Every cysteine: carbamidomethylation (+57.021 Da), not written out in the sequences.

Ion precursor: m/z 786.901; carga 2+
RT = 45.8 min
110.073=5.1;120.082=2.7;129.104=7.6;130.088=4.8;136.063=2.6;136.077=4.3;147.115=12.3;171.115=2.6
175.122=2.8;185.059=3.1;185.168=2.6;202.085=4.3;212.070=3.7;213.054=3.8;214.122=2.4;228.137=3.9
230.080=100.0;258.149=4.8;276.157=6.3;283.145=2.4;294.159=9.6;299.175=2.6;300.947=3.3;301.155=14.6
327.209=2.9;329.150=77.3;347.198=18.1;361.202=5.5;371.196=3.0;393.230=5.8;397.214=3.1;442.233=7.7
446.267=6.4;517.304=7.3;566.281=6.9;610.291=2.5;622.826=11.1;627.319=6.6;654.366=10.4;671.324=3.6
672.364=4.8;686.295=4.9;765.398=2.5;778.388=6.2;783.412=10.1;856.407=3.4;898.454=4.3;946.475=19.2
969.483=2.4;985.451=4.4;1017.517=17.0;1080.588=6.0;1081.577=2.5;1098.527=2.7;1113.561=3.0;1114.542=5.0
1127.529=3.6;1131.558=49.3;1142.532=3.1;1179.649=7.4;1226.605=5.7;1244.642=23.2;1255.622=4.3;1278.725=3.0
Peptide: DNVINAYEHAVAEK
Posterior probability: 0.99
Modifications: none | Chemical formula: C68H105N19O24 | Monoisotopic mass: 1571.7580 Da | Cleavages seen: 12 of 13 | Organism: Brochothrix thermosphacta | Order not fixed by the main ion series: D1-N2
Assignments:
H immonium 110.073
y1-H2O 129.104
y1-NH3 130.088
Y immonium 136.077
y1 147.115
int. AV 171.115
a2 202.085
b2-H2O 212.070
b2-NH3 213.054
int. NV 214.122
int. IN 228.137
b2 230.080
y2-H2O 258.149
y2 276.157
int. INA 299.175
a3 301.155
int. NVI 327.209
b3 329.150
y3 347.198
int. AVAE 371.196
b4 442.233
y4 446.267
y5 517.304
y10++ 566.281
b6-NH3 610.291
y11++ 622.826
b6 627.319
y6 654.366
y12++ 672.364
y7-H2O 765.398
p-NH3++ 778.388
y7 783.412
y8 946.475
y9 1017.517
b10 1127.529
y10 1131.558
b11 1226.605
y11 1244.642

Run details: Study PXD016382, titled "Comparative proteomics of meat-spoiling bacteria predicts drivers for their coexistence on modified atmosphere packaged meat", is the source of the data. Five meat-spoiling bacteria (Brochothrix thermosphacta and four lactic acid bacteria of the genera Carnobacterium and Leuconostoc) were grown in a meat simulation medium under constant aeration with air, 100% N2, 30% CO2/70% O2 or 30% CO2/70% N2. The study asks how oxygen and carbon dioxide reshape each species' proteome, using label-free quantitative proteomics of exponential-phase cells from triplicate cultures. Sample conditions: material: bacterial cells; medium: meat simulation medium; time: exponential growth phase. The peptides come from proteins digested with trypsin. Acquired on Q Exactive HF-X with HCD.